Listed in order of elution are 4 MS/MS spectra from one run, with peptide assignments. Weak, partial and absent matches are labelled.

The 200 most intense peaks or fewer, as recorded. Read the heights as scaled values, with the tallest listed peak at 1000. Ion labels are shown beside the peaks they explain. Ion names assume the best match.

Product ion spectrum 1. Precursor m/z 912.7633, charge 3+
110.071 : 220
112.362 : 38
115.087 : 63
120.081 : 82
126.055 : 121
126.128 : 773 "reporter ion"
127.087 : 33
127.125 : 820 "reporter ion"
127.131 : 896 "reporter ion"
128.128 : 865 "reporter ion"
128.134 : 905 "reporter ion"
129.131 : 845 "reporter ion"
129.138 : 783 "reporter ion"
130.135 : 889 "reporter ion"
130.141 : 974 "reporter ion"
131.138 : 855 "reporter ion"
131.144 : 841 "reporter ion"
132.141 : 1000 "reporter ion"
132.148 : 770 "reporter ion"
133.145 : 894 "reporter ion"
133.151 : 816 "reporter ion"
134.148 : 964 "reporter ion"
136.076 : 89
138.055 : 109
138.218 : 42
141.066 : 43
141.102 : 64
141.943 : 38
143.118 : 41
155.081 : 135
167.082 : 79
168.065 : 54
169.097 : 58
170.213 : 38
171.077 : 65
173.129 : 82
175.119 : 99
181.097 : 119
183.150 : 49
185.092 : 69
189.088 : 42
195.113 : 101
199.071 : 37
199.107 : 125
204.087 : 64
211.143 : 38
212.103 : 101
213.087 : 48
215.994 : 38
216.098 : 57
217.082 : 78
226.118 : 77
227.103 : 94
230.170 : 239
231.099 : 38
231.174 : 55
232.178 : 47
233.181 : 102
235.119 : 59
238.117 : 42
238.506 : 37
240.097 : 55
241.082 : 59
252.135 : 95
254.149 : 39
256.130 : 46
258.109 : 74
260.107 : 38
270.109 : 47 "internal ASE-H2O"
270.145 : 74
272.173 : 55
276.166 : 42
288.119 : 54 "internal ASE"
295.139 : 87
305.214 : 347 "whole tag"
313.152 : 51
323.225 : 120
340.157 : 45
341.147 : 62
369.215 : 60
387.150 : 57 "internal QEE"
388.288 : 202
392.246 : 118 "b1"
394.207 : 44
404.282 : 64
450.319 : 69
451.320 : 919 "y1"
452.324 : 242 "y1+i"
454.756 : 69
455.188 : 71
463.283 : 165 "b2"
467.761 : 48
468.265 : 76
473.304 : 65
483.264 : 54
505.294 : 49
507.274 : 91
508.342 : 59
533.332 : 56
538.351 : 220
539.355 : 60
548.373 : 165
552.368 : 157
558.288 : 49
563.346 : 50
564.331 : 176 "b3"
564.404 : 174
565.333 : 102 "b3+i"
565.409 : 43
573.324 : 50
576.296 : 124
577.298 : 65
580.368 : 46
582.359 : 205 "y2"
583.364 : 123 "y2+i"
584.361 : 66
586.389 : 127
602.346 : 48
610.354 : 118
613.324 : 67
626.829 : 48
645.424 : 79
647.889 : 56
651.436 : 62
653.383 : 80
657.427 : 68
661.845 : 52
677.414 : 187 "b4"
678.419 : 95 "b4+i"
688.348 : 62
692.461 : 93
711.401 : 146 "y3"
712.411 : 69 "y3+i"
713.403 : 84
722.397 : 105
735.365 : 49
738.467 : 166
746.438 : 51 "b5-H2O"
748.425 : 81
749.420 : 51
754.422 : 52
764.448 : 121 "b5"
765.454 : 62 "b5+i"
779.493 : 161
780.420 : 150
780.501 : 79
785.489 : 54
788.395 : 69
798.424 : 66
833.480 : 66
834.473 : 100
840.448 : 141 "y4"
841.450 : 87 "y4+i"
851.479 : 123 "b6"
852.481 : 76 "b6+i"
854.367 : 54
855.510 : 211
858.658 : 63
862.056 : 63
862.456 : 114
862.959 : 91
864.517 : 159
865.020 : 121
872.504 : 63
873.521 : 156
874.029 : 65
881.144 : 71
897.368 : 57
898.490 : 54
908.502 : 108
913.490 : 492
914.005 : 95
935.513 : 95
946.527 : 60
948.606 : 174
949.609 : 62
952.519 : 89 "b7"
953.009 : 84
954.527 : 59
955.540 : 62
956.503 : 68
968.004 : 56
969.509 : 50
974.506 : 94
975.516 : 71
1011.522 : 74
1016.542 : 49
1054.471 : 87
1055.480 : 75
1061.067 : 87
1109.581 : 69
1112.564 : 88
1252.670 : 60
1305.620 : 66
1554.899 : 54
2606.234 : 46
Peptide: (tmtpro)-SATLSSTES(ph)TASEMQEEMK(tmtpro) with an M+1 precursor, probability 50% or (tmtpro)-SATLSSTESTAS(ph)EMQEEMK(tmtpro) with an M+1 precursor, probability 30% or (tmtpro)-SATLSSTEST(ph)ASEMQEEMK(tmtpro) with an M+1 precursor, probability 20%
Positional isomers that this scan does not fully resolve.
Organism: Homo sapiens

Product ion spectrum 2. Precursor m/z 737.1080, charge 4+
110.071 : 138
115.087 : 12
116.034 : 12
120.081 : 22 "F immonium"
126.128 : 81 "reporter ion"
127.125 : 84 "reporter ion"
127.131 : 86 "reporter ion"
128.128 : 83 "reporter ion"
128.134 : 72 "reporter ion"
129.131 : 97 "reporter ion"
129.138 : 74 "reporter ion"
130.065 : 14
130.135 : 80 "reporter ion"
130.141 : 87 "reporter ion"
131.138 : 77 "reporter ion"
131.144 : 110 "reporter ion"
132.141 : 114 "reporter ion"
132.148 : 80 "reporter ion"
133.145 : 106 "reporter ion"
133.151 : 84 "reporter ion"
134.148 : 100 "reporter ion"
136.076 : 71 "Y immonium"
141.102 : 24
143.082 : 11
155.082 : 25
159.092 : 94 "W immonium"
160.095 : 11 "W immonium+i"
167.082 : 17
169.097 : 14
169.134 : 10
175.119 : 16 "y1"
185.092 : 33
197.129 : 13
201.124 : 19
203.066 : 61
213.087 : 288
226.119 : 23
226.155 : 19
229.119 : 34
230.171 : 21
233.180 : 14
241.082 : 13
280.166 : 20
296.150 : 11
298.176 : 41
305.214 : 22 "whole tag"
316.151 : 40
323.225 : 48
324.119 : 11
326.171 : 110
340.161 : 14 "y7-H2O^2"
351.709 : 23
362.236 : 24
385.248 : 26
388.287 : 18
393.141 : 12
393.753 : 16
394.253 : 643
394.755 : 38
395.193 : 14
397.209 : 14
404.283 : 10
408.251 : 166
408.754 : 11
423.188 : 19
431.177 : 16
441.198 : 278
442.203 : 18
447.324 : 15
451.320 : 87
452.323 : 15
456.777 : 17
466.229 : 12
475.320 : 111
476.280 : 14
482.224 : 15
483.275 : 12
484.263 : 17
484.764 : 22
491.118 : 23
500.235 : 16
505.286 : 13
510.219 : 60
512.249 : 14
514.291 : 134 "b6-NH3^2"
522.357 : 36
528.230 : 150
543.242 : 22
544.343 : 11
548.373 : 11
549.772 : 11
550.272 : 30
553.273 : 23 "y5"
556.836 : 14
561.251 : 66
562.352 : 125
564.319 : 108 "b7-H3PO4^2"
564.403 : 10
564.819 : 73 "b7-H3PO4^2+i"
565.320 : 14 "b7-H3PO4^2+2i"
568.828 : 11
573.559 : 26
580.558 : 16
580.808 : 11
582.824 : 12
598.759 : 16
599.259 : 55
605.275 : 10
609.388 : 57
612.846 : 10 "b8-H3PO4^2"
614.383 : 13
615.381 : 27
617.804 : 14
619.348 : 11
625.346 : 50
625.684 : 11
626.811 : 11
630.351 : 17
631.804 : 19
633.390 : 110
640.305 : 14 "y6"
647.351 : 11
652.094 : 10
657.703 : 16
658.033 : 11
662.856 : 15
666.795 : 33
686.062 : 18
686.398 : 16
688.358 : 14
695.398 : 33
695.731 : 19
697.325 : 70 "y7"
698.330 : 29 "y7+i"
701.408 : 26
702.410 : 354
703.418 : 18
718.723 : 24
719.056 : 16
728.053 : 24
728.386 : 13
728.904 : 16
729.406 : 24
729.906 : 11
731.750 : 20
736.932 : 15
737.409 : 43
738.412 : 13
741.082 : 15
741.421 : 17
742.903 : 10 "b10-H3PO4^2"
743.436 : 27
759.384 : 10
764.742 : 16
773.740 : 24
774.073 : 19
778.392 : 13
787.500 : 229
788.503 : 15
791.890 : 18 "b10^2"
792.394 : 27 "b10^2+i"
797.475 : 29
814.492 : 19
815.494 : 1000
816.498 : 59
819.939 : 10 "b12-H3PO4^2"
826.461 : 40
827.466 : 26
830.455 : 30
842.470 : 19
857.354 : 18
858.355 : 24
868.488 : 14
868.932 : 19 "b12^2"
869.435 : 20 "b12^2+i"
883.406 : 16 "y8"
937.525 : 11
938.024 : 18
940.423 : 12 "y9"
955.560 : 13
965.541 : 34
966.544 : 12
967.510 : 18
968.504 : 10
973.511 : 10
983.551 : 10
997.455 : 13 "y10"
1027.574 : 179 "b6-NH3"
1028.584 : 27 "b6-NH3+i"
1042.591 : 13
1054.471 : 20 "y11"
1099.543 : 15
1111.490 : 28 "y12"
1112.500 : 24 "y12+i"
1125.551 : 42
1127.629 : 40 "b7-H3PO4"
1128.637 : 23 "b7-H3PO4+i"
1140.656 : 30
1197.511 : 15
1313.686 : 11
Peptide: (tmtpro)-QNFRPPT(ph)PPYPGPGGGGWGSGSSFR with an M+1 precursor, probability 55% or (tmtpro)-QNFRPPTPPY(ph)PGPGGGGWGSGSSFR with an M+1 precursor, probability 25%
Positional isomers that this scan does not fully resolve.

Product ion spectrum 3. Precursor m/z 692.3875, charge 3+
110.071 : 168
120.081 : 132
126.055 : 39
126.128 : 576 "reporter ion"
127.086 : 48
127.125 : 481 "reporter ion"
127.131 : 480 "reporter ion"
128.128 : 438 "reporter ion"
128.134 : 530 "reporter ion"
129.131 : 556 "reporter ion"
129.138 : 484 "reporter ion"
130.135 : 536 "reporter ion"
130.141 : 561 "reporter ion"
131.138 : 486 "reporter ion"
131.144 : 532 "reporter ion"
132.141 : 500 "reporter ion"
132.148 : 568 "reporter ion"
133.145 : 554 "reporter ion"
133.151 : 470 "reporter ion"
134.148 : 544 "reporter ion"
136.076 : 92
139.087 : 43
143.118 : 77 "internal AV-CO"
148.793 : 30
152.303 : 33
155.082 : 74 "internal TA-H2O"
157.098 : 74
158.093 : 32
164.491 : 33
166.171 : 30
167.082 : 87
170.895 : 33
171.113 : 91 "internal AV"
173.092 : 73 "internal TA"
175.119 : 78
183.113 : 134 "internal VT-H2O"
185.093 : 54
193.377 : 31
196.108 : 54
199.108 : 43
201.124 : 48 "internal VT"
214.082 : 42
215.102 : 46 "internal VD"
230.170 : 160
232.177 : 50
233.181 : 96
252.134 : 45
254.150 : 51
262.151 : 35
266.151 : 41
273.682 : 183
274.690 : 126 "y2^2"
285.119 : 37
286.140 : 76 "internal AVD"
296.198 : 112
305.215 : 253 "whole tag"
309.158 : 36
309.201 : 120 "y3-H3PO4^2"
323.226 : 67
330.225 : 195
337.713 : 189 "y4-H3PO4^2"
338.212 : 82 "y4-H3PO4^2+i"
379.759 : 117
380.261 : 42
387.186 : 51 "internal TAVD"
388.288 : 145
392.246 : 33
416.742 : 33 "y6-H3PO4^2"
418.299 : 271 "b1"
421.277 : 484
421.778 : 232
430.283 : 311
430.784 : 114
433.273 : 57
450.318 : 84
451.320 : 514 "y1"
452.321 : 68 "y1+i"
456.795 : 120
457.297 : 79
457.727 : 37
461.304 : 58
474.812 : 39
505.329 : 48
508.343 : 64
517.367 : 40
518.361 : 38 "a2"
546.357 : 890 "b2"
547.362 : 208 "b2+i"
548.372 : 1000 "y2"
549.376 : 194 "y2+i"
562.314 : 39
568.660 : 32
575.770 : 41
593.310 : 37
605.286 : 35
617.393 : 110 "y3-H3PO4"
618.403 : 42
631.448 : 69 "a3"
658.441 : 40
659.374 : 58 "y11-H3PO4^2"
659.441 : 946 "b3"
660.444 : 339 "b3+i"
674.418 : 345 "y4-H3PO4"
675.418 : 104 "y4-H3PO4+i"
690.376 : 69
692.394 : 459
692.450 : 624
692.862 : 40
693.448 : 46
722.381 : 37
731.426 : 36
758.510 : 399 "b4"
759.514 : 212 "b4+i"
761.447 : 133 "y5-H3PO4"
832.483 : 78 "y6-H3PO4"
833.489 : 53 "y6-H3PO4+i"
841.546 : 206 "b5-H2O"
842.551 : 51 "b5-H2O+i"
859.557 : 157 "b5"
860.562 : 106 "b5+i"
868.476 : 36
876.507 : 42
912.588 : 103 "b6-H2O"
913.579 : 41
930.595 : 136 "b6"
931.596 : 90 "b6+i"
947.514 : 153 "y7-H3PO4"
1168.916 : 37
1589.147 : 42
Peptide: (tmtpro)-IQIVTAVDASGS(ph)PK(tmtpro) with an M+1 precursor, probability 99%
PTMs: a TMTpro tag on the N-terminus, phosphorylation on S12 and a TMTpro tag on K14
Organism: Homo sapiens

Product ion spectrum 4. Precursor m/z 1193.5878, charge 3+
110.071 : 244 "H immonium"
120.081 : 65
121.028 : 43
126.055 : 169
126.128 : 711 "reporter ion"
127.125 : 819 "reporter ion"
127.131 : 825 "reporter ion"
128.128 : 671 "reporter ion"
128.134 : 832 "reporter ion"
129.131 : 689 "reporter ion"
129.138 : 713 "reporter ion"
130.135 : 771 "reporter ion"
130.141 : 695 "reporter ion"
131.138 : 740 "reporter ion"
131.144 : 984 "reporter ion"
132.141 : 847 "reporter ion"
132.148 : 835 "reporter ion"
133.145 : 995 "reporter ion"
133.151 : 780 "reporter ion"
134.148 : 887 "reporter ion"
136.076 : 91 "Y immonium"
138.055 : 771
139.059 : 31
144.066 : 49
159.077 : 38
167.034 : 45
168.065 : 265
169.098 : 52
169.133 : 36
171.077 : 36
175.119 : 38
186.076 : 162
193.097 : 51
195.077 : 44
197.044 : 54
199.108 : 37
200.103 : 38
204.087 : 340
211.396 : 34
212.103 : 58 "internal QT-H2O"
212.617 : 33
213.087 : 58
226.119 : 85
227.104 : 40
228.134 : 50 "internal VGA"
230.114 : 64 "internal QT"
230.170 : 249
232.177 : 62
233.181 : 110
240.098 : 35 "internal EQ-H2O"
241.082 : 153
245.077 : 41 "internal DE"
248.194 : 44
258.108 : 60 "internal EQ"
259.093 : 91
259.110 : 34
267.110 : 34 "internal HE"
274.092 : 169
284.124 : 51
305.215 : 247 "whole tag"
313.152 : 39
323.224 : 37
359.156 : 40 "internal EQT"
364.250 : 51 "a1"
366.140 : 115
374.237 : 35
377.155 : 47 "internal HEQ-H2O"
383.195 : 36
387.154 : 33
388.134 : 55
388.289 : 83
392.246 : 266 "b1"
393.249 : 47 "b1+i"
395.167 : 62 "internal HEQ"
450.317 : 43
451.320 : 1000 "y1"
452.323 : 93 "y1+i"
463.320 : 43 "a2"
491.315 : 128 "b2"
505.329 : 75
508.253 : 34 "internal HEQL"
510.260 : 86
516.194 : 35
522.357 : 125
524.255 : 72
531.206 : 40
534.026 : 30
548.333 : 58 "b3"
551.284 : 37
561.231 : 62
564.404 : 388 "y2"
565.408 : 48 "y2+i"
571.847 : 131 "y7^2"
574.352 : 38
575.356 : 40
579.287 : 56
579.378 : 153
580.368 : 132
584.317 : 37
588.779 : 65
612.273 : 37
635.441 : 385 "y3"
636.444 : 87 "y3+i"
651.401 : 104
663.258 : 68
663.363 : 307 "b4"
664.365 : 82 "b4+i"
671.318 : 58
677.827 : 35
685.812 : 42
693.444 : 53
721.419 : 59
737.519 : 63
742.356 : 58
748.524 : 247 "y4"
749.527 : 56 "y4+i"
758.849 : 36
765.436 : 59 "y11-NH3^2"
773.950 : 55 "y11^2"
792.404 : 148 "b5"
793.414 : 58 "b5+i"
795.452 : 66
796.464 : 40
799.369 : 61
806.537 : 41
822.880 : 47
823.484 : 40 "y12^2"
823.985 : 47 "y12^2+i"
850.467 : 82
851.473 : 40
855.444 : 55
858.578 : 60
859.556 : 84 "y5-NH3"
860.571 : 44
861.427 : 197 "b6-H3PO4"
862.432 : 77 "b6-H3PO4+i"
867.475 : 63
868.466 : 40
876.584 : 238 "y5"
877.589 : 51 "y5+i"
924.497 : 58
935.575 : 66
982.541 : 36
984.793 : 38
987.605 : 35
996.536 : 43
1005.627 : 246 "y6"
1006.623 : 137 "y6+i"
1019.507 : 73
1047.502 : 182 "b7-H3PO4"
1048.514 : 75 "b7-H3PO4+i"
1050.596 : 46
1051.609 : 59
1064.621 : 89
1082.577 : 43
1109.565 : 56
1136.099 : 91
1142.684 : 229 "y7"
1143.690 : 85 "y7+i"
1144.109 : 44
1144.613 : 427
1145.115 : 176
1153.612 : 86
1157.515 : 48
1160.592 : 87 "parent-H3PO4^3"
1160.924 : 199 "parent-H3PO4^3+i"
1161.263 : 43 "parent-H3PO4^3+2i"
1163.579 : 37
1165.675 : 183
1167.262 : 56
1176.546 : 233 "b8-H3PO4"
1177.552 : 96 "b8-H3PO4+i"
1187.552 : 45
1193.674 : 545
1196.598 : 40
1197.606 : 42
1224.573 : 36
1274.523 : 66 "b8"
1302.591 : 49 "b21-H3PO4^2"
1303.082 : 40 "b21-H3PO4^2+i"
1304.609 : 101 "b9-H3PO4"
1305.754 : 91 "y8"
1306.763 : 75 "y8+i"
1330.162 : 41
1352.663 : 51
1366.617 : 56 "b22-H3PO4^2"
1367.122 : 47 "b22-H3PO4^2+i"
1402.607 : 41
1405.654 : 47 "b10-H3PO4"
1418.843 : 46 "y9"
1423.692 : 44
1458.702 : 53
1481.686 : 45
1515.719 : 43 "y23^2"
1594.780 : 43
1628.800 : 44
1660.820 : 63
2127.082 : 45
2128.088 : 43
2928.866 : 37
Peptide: (tmtpro)-SVGDES(ph)WEQTQEGDVGALYHEQLALK(tmtpro) with an M+1 precursor, probability 99%
PTMs: a TMTpro tag on the N-terminus, phosphorylation on S6 and a TMTpro tag on K26
Organism: Homo sapiens

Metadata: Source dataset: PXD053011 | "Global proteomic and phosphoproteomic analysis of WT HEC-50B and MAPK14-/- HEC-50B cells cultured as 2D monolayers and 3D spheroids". The sample derives from Homo sapiens. Experimental condition: strain: HEC-50B; material: cells; time: 12 days culture; extract: phosphopeptides (Fe-NTA enrichment); mixed conditions: wild type and MAPK14 knockout, 2D monolayer and 3D spheroid; fraction: 1. Proteolytic enzyme: trypsin. Acquisition: HCD on Orbitrap Exploris 480.